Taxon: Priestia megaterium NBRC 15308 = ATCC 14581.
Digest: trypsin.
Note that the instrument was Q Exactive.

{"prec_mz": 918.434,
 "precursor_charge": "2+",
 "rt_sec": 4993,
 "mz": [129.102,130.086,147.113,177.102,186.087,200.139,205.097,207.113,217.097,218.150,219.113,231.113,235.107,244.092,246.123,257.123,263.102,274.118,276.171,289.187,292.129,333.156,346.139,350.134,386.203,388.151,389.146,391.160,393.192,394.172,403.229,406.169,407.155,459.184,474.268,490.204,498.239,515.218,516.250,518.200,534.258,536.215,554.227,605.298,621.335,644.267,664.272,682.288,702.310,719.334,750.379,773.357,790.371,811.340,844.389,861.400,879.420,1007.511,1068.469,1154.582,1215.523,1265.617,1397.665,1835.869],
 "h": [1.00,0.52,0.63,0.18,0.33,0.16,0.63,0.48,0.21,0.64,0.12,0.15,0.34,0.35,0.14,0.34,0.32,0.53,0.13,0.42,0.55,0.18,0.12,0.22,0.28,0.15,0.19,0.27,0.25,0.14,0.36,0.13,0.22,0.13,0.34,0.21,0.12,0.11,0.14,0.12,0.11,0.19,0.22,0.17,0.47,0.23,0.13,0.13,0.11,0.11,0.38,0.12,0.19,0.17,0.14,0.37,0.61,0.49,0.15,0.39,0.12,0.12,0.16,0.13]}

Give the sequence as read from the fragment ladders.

Since the precursor at m/z 918.434 has charge 2+, its neutral mass is 1834.853 Da.

y ions in order from the C-terminus, measured from water plus a proton (19.018):
y1 147.113: +128.095 = K
y2 218.150: +71.037 = A
y3 289.187: +71.037 = A
y4 403.229: +114.042 = N
y5 474.268: +71.039 = A
y6 621.335: +147.067 = F
y7 750.379: +129.044 = E
y8 879.420: +129.041 = E
y9 1007.511: +128.091 = K
y10 1154.582: +147.071 = F
y12 1397.665: +243.083 = possibly D + Q, or E + N, or G + W (order not shown)
Step from the last y ion to MH+: 438.20 = an unresolved gap

b series, read from the N-terminus, starting from a proton (1.007):
b2 205.097: +204.090 = possibly F + G (order not shown)
b3 292.129: +87.032 = S
b5 554.227: +262.098 = possibly D + F, or M + M (order not shown)
b6 682.288: +128.061 = Q
b(n) 1215.523: +533.235 = an unresolved gap

Given the precursor mass, the b ion at 292.129 and the y ion at 1397.665 break bonds that are 147.07 apart: F
Given the precursor mass, the b ion at 554.227 and the y ion at 1397.665 break bonds that are 115.02 apart: D

So far the sequence reads (204.090 Da)SFDQFKEEFANAAK, with masses in place of the unread parts.

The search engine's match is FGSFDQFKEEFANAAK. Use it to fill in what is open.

- FG: calculated 204.090, observed 204.090
Calculated mass 1834.853 Da; observed 1834.853 Da.

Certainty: firm
Peak labels: 129.102 = y1-H2O; 130.086 = y1-NH3; 147.113 = y1; 177.102 = a2; 186.087 = int(AN); 200.139 = y2-H2O; 205.097 = b2; 207.113 = int(SF-CO); 217.097 = int(SF-H2O); 218.150 = y2; 219.113 = int(FA); 235.107 = int(SF); 244.092 = int(DQ); 257.123 = int(ANA); 263.102 = int(FD); 274.118 = b3-H2O; 276.171 = int(FK); 289.187 = y3; 292.129 = b3; 333.156 = int(FAN); 350.134 = int(SFD); 386.203 = y4-NH3; 391.160 = int(FDQ); 403.229 = y4; 407.155 = int(GSFD); 474.268 = y5; 534.258 = int(FKEE); 536.215 = b5-H2O; 554.227 = b5; 621.335 = y6; 664.272 = b6-H2O; 682.288 = b6; 750.379 = y7; 811.340 = b7-H2O; 879.420 = y8; 1007.511 = y9; 1068.469 = b9-H2O; 1154.582 = y10; 1215.523 = b10; 1265.617 = y11-NH3; 1397.665 = y12; 1835.869 = parent